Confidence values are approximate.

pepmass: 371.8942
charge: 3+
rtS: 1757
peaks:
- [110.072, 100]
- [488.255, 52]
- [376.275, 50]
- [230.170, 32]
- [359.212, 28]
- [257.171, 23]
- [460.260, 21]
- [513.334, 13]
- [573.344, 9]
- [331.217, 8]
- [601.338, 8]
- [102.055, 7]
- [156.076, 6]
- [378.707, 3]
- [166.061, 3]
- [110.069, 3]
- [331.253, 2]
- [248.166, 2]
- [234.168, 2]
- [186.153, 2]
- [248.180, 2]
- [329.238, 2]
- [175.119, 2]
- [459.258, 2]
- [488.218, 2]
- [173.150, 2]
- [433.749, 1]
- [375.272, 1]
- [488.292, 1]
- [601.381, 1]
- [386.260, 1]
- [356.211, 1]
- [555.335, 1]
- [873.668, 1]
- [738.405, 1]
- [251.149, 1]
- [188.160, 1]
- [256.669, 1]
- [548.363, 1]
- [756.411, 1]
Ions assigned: y1 +K(+229.16) at 376.275 | y2 +H at 513.334 | y2^2 at 257.171 | b4 at 488.255 | b5 +L at 601.338 | a4 at 460.260 | a5 at 573.344 | int(LH) at 251.149 | immonium H at 110.072 | whole tag at 230.170
Best candidate: M(+15.99)LLNLHK(+229.16), medium
Measured neutral mass: 1112.661 Da

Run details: The sample is from Oryctolagus cuniculus. Digestion enzyme: trypsin. Instrument: Q Exactive, HCD.